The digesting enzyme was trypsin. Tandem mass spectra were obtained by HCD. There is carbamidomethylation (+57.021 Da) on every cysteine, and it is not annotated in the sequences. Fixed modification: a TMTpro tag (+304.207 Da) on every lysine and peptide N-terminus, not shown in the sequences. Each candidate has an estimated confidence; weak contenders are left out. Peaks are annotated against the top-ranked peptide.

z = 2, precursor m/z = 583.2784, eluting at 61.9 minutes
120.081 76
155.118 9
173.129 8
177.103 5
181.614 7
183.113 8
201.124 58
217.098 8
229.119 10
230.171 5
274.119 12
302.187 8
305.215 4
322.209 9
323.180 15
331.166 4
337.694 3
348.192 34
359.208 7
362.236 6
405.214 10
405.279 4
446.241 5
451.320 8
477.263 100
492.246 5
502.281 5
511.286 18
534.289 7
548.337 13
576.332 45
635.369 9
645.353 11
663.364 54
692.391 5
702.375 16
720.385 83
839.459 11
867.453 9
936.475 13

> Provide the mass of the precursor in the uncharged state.
The value is 1164.542 Da, the product of (m/z − 1.00728) and 2.

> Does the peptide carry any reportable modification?
Modified: yes (phosphorylation on S7).

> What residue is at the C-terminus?
The residue is leucine or isoleucine (L/I).

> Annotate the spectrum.
362.236 is b1 +G; 477.263 is b2 +D; 576.332 is b3 +V; 663.364 is b4 +S; 720.385 is b5 +G; 867.453 is b6 +F; 201.124 is y2-H3PO4; 348.192 is y3-H3PO4; 405.214 is y4-H3PO4; 492.246 is y5-H3PO4; 645.353 is b4-H2O; 702.375 is b5-H2O; 936.475 is b7-H3PO4; 548.337 is a3; 635.369 is a4; 692.391 is a5; 839.459 is a6; 534.289 is p-H3PO4(2+); 120.081 is F immonium; 305.215 is intact tag

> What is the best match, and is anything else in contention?
GDVSGFS(+79.97)L
Match probability: 99%

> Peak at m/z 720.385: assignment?
That peak, m/z 720.385, is b5: the first 5 residues (GDVSG), charge 1+.